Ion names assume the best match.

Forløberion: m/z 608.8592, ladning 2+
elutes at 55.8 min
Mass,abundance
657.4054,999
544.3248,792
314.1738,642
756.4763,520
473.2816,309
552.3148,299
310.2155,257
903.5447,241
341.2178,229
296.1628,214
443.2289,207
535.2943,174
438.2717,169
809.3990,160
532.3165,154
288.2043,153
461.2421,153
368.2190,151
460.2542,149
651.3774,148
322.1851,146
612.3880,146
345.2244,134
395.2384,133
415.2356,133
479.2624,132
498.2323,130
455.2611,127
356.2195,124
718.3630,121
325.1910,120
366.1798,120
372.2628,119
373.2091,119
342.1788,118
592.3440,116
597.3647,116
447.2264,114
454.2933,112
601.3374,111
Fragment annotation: 345.2244 is y3 +LGR, 473.2816 is y4 +Q, 544.3248 is y5 +A, 657.4054 is y6 +L, 756.4763 is y7 +V, 903.5447 is y8 +F, 314.1738 is b3 +EAL, 461.2421 is b4 +F, 296.1628 is b3-H2O, 443.2289 is b4-H2O
Best match: EALFVLAQLGR (prob. 0.99)
Mods: none
Molecular formula: C56H93N15O15
Calculated monoisotopic mass: 1215.6976 Da
Error: +5.2 ppm
From protein: Predicted protein (F2CS35)
Residues: 106-116
Organism: Hordeum vulgare
Order not shown by the fragments: E1-L3, L9-R11

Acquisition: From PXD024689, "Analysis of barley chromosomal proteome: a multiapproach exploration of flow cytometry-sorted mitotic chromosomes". The sample was taken from Hordeum vulgare. Recorded for this sample: strain: Morex. Proteins were digested with trypsin. What were the spectra measured on? maXis.